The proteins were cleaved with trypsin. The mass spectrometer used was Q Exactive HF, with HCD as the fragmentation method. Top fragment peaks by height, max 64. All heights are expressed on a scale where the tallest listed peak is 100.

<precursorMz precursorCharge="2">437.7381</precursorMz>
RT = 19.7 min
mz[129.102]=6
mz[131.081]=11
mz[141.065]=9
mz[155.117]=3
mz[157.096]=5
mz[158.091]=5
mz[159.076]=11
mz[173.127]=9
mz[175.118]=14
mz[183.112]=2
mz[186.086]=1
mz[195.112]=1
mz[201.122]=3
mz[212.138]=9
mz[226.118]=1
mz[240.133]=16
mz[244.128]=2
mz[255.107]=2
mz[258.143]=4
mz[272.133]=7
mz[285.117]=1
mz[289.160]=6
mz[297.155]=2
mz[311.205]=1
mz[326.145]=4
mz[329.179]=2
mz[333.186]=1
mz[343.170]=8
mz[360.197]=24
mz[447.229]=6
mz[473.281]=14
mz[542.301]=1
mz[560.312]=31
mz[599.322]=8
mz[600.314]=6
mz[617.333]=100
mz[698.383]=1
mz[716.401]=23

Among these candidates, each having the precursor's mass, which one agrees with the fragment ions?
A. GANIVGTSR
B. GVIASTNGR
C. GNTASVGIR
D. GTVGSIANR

GTVGSIANR, candidate D. Number of matched b and y ions: 1 for A, 3 for B, 1 for C and 9 for D.

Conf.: 0.99
Interpreted peaks: y1 at 175.118, y2 at 289.160, y3 at 360.197, y4 at 473.281, y5 at 560.312, y6 at 617.333, y7 at 716.401, b2 at 159.076, b3 at 258.143, y1-NH3 at 158.091, y2-NH3 at 272.133, y3-NH3 at 343.170, y5-H2O at 542.301, y6-H2O at 599.322, b2-H2O at 141.065, b3-H2O at 240.133, b4-H2O at 297.155, a2 at 131.081, VG-CO internal at 129.102, VG internal at 157.096, TV-CO internal at 173.127, TV-H2O internal at 183.112, AN internal at 186.086, TV internal at 201.122, VGS-H2O internal at 226.118, VGS internal at 244.128, GSIA internal at 329.179